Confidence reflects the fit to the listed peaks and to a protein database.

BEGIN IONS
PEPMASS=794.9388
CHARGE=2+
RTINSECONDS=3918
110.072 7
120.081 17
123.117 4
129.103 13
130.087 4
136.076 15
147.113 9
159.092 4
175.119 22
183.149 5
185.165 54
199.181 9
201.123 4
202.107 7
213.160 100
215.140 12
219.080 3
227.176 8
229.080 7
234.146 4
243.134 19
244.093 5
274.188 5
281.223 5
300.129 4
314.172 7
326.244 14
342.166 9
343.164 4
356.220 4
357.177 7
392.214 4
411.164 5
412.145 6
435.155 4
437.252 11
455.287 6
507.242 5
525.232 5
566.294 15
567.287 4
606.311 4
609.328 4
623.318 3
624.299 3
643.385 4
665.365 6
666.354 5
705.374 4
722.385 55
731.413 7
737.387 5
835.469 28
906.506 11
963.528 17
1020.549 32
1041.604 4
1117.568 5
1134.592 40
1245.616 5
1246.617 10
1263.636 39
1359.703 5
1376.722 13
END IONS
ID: VLIENGGAIGVEYVR
Confidence: very strong
Modifications: none
Calculated mass: 1587.8621 Da
Mass error: +0.6 ppm
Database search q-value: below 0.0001
Protein: Glucose-methanol-choline oxidoreductase N-terminal domain-containing protein (Esi_0003_0214, D7FW40)
Protein positions: 278-292
Taxon: Ectocarpus siliculosus
Residues whose order the peaks leave open: V1-L2
Assignments: 136.076 [imm Y], 175.119 [y1], 185.165 [a2], 199.181 [LI-CO internal], 213.160 [b2], 215.140 [IE-CO internal], 227.176 [LI internal], 243.134 [IE internal], 244.093 [EN internal], 274.188 [y2], 300.129 [NGGA internal], 326.244 [b3], 356.220 [LIE internal], 357.177 [IEN internal], 437.252 [y3], 455.287 [b4], 566.294 [y4], 609.328 [b6-NH3], 623.318 [y12-H2O 2+], 665.365 [y5], 666.354 [b7-NH3], 722.385 [y6], 737.387 [b8-NH3], 835.469 [y7], 906.506 [y8], 963.528 [y9], 1020.549 [y10], 1117.568 [y11-NH3], 1134.592 [y11], 1245.616 [y12-H2O], 1246.617 [y12-NH3], 1263.636 [y12], 1359.703 [y13-NH3], 1376.722 [y13]

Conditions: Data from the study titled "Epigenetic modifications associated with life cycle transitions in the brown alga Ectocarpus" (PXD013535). Origin (species): Ectocarpus siliculosus. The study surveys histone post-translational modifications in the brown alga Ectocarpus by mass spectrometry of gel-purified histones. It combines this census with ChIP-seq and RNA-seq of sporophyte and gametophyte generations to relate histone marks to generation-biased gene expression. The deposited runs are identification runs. Recorded for this sample: strain: Ec32; material: histones from isolated nuclei; extract: acid-extracted histones, SDS-PAGE gel band, protease digest. Proteins were subjected to digestion with trypsin. Tandem mass spectra were obtained on Q Exactive HF-X by means of HCD fragmentation.